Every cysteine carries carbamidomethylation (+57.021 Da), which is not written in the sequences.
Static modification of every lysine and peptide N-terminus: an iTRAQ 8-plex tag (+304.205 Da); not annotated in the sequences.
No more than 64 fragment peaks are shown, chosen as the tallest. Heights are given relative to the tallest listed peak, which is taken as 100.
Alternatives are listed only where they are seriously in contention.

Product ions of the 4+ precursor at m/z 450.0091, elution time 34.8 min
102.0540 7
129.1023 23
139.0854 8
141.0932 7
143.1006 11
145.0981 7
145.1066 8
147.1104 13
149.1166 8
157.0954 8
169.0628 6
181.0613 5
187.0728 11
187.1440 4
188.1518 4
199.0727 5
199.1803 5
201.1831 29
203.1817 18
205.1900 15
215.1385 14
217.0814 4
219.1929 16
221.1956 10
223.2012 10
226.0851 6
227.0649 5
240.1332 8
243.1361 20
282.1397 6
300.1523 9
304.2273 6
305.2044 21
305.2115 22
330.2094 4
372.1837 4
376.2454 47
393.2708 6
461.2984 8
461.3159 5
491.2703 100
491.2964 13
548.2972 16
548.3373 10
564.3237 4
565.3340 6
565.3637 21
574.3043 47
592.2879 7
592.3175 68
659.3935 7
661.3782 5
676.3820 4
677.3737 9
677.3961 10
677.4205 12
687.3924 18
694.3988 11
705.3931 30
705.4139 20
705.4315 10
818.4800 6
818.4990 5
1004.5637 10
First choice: ADTLLEGVENK
ID confidence: 0.99
Matched intensity: 57%
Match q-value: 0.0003
Protein match: Long-chain-fatty-acid--CoA ligase (ACSL1, A0ABI7X0R7)
Position in protein: 206-216
Species: Felis catus
Order not fixed by the main ion series: E6-G7, N10-K11
Marked peaks: immonium E (102.0540) | internal-GV-CO (129.1023) | internal-GV (157.0954) | internal-EG (187.0728) | internal-TL-CO (187.1440) | internal-DT-H2O (199.0727) | internal-TL (215.1385) | internal-DT (217.0814) | internal-LE (243.1361) | internal-LEG (300.1523) | tag ion (305.2115) | b1 (376.2454) | b2 (491.2703) | y2-NH3 (548.3373) | a3 (564.3237) | y2 (565.3637) | b3-H2O (574.3043) | b3 (592.3175) | y3-H2O (676.3820) | y3-NH3 (677.3737) | b4-H2O (687.3924) | y3 (694.3988) | b4 (705.4139) | b5 (818.4990) | b7 (1004.5637)

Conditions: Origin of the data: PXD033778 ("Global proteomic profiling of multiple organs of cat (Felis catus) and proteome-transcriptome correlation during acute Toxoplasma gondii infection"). The sample derives from Felis catus. Sample details: time: 7 days post-infection. Protein cleavage by trypsin. Data were collected on TripleTOF 5600.